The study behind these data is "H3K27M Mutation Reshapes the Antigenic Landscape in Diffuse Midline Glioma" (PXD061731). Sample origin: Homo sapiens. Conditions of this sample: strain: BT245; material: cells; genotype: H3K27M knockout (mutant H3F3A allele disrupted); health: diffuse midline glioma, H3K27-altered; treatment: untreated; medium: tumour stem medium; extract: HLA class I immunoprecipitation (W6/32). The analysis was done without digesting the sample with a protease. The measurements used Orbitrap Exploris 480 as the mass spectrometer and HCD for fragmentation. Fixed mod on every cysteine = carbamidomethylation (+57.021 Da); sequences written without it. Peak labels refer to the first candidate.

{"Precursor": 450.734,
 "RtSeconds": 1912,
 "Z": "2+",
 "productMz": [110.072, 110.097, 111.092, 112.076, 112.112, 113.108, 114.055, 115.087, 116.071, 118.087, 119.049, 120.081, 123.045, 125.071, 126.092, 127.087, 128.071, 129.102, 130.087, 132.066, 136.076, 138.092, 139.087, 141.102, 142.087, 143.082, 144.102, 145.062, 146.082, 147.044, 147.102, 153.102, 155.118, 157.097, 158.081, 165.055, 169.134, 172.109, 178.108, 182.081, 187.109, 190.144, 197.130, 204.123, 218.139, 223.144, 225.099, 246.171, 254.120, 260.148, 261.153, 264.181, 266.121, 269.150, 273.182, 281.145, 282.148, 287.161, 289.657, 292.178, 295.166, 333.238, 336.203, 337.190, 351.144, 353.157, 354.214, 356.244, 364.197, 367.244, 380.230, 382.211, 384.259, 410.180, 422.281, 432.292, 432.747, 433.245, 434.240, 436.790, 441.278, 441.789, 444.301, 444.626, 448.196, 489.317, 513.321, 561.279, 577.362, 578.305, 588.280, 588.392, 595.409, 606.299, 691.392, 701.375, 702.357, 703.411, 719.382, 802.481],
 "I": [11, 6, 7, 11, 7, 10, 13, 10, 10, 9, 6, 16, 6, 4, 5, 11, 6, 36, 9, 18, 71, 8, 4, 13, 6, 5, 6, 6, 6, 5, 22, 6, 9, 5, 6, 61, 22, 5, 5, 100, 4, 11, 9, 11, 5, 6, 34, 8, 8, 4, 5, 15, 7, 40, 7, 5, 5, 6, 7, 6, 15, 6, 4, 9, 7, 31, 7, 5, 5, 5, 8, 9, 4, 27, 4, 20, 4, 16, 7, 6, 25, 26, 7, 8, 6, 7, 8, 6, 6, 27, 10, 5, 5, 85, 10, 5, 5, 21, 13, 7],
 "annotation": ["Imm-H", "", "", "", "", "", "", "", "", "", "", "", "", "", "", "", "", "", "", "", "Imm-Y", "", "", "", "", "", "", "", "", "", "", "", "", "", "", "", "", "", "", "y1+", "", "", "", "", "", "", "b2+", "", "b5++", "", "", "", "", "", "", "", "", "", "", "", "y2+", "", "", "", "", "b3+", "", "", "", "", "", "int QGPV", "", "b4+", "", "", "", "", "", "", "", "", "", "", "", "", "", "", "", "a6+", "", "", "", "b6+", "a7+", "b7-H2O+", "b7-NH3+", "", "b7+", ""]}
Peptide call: SHQGPVIY (99%)
Modifications: none; Formula: C41H61N11O12; Backbone bonds with an ion: 6 of 7; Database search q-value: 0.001; Species: Homo sapiens; Measured neutral mass: 899.453 Da